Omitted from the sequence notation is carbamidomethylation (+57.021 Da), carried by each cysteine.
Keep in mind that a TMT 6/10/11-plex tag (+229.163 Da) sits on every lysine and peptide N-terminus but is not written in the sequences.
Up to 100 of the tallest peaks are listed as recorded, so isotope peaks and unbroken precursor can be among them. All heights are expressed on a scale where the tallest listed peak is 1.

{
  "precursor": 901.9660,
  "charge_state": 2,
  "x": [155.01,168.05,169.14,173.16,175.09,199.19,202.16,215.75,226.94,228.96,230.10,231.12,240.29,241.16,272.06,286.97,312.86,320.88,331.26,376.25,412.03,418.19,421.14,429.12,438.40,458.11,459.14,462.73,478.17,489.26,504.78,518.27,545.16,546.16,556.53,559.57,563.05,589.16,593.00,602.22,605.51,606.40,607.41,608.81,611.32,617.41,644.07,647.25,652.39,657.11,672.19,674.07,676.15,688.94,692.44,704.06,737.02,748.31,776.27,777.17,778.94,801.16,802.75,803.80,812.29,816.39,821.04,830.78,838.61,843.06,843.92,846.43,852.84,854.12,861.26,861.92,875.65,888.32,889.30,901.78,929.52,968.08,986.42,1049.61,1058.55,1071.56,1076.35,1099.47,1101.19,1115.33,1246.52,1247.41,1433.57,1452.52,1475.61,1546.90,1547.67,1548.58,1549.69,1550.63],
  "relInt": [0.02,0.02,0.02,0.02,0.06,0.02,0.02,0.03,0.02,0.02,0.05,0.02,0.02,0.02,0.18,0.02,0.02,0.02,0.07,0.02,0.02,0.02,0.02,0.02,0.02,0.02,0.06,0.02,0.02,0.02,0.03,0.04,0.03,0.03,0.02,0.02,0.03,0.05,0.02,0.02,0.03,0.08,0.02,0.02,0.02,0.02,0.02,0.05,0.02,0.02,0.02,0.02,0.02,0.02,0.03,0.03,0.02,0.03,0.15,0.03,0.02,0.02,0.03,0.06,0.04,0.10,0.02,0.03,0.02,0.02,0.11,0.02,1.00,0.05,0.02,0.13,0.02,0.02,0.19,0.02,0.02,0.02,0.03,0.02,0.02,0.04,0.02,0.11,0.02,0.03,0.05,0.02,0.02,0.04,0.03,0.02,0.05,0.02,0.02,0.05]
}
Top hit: TQSTEIPLPPAS(+79.97)PR (confidence 99%)
Elemental formula: C73[13C]4H129N19[15N]O27P
Matched intensity: 54%
Backbone bonds with an ion: 10 of 13
Protein: Serine/threonine-protein kinase WNK3 (WNK3, Q9BYP7)
Position in protein: 1574-1587
Protein's organism: Homo sapiens
Precursor neutral mass: 1801.917 Da
Residues the ladder does not order: P9-S12
Peak annotations:
175.09	y1
272.06	y2
704.06	y6
331.26	b1
459.14	b2
546.16	b3
647.25	b4
776.27	b5
889.30	b6
986.42	b7
1099.47	b8
421.14	y3-H2O
412.03	y4-H3PO4
589.16	y5-H2O
816.39	y8-H3PO4
929.52	y9-H3PO4
1058.55	y10-H3PO4
1246.52	y12-H3PO4
1433.57	b12-H3PO4
518.27	a3
748.31	a5
1071.56	a8
852.84	precursor-H3PO4++
777.17	b5 isotope
1247.41	y12-H3PO4 isotope

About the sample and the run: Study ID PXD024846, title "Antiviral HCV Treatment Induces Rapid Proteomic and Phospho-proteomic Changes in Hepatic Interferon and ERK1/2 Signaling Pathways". The sample is from Homo sapiens. The study asks how the liver proteome and phosphoproteome change when chronic hepatitis C is treated with direct-acting antivirals. Paired liver biopsies from 8 patients, taken before and immediately after treatment, were TMT-labelled and analysed for global proteins and phosphopeptides. Sample conditions: material: liver biopsy; clinical group: chronic hepatitis C virus infection; treatment: before and after direct-acting antiviral therapy mixed in TMT plex. Spectrometer: Orbitrap Fusion. Expect fragment mass errors of up to 0.5 m/z.